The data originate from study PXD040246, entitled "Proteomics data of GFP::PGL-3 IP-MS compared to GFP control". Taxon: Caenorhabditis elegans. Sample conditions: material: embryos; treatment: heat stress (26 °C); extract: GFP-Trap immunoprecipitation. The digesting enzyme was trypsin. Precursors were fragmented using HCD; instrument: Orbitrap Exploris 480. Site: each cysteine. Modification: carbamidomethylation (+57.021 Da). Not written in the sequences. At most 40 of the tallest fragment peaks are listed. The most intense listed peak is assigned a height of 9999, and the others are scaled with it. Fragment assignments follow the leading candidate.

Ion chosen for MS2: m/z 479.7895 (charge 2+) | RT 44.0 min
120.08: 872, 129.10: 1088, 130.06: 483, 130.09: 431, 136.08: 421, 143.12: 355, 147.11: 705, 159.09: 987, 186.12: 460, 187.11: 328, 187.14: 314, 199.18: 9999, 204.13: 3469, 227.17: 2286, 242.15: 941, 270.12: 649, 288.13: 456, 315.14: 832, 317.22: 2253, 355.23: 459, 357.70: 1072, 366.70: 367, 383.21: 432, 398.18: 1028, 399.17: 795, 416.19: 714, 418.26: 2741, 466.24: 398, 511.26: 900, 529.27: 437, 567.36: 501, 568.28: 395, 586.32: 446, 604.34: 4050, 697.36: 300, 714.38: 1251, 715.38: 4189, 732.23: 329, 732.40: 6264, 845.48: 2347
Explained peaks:
ion	m/z
a2	199.18
y6	732.40
y6-NH3	715.38
y5	604.34
y2	204.13
y4	418.26
y7	845.48
b2	227.17
y3	317.22
y6-H2O	714.38
y1-H2O	129.10
y6-H2O++	357.70
QWT-H2O internal	398.18
imm(W)	159.09
LQ internal	242.15
QW internal	315.14
QWT internal	416.19
y1	147.11
WT-H2O internal	270.12
y2-H2O	186.12
b3	355.23
WT internal	288.13
LQWT internal	529.27
y1-NH3	130.09
y6++	366.70
y2-NH3	187.11
Sequence: LLQWTIGK 0.99
Monoisotopic mass: 957.5648 Da
Precursor error: -0.3 ppm
Matched intensity: 88%
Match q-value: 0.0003
From protein: MHD domain-containing protein (apm-3, Q20736)
Protein positions: 336-343
Taxon: Caenorhabditis elegans